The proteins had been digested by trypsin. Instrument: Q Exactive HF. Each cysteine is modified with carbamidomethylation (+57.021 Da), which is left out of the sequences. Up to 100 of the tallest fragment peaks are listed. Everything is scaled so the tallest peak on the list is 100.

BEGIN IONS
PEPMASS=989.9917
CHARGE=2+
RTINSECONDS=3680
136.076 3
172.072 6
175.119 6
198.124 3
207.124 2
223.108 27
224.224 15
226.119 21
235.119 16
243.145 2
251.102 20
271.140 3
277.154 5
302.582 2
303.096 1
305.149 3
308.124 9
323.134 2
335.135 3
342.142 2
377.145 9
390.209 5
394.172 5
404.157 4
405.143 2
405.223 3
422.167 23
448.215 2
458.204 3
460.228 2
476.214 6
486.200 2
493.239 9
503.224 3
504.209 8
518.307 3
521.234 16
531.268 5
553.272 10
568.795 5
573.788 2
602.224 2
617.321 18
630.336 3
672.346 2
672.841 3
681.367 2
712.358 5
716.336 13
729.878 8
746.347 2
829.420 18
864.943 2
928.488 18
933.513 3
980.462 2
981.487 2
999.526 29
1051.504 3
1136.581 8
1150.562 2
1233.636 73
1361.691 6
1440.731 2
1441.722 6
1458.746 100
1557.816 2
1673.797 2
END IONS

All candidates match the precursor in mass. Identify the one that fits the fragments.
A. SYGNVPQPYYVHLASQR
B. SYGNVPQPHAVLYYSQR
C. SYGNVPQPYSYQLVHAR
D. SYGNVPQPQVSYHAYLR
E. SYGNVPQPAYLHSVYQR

Candidate B.

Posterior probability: 0.99
Ion assignments: y1 (175.12), y3 (390.21), y4 (553.27), y5 (716.34), y6 (829.42), y7 (928.49), y8 (999.53), y9 (1136.58), y9²⁺ (568.80), y10 (1233.64), y10²⁺ (617.32), y11 (1361.69), y12 (1458.75), y12²⁺ (729.88), y13 (1557.82), y15²⁺ (864.94), b2 (251.10), b3 (308.12), b4 (422.17), b5 (521.23), b7 (746.35), b9 (980.46), b10 (1051.50), b11 (1150.56), y11-H2O²⁺ (672.35), y11-NH3²⁺ (672.84), y12-H2O (1440.73), y12-NH3 (1441.72), b4-H2O (404.16), b4-NH3 (405.14), b5-H2O (503.22), b5-NH3 (504.21), a2 (223.11), a4 (394.17), a5 (493.24), precursor-NH3²⁺ (981.49), internal GN (172.07), internal PQ-CO (198.12), internal PH-CO (207.12), internal PQ (226.12), internal PH (235.12), internal GNV (271.14), internal LY (277.15), internal YGN (335.14), internal PHAV (405.22), internal PQPH (460.23), internal PHAVL (518.31), internal PQPHA (531.27), internal PQPHAV (630.34), internal PHAVLY (681.37), immonium Y (136.08)